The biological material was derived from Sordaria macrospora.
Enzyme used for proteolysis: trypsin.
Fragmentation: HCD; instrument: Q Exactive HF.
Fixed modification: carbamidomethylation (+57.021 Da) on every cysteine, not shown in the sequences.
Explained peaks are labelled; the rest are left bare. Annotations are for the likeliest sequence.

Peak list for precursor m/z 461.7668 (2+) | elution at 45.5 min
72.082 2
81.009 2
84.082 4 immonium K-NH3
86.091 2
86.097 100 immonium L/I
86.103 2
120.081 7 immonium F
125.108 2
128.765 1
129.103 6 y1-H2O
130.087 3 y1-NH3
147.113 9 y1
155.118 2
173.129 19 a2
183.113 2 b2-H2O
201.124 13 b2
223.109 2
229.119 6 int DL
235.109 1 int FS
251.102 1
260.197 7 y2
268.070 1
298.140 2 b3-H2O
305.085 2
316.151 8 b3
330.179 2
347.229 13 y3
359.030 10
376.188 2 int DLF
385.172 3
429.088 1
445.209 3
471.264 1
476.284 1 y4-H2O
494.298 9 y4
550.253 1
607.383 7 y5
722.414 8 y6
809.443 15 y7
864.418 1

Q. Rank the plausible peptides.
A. LSDLFSLK
Conf.: very strong, 99%

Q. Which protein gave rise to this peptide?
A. L-xylulose reductase (SMACR_05842, A0A8S8ZL83), residues 15 to 22.

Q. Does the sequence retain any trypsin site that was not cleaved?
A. Missed sites: 0.

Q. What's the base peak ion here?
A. You are looking at immonium L/I at m/z 86.097, which corresponds to the immonium ion of leucine or isoleucine.